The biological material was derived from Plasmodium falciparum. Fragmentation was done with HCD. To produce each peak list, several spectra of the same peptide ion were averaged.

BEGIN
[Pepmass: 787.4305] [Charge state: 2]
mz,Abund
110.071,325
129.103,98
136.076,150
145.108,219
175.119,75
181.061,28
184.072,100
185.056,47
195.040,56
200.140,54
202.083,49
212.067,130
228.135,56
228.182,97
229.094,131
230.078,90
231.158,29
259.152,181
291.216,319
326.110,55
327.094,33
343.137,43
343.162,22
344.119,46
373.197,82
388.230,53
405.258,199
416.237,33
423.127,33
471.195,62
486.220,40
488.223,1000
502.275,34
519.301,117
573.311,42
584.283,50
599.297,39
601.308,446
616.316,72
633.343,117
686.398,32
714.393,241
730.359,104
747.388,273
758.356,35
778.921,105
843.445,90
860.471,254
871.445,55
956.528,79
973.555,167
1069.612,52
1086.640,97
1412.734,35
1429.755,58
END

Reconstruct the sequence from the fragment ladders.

The precursor at m/z 787.4305 with charge 2+ has a neutral mass of 1572.846 Da.

Reading the y ions from the C-terminus, with water plus a proton (19.018) as the start:
y1 291.216: +272.198 = K(+144.10)
y2 405.258: +114.042 = N
y3 519.301: +114.043 = N
y4 633.343: +114.042 = N
y5 747.388: +114.045 = N
y6 860.471: +113.083 = L/I
y7 973.555: +113.084 = L/I
y8 1086.640: +113.085 = L/I
From: last y ion; to: whole peptide (MH+); difference: 487.21 = a stretch of undetermined residues

b series, read from the N-terminus, starting from a proton (1.007):
b1 259.152: +258.145 = N with the terminal +144.10
b2 373.197: +114.045 = N
b3 488.223: +115.026 = D
b4 601.308: +113.085 = L/I
b5 714.393: +113.085 = L/I

The match is [iTRAQ4plex]-NNDIIINNNNK[iTRAQ4plex] (calculated mass 1572.846 Da). The masses do not tell L from I, so that choice is not read from the ladders.

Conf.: very high
Annotated peaks: 145.108 (whole tag), 200.140 (IN-CO internal), 202.083 (ND-CO internal), 228.135 (IN internal), 229.094 (NN internal), 230.078 (ND internal), 231.158 (a1+), 259.152 (b1+), 291.216 (y1+), 343.137 (NNN internal), 343.162 (NDI internal), 373.197 (b2+), 388.230 (y2-NH3+), 405.258 (y2+), 471.195 (b3-NH3+), 488.223 (b3+), 502.275 (y3-NH3+), 519.301 (y3+), 573.311 (a4+), 584.283 (b4-NH3+), 601.308 (b4+), 616.316 (y4-NH3+), 633.343 (y4+), 686.398 (a5+), 714.393 (b5+), 730.359 (y5-NH3+), 747.388 (y5+), 778.921 (p-NH3++), 843.445 (y6-NH3+), 860.471 (y6+), 956.528 (y7-NH3+), 973.555 (y7+), 1069.612 (y8-NH3+), 1086.640 (y8+)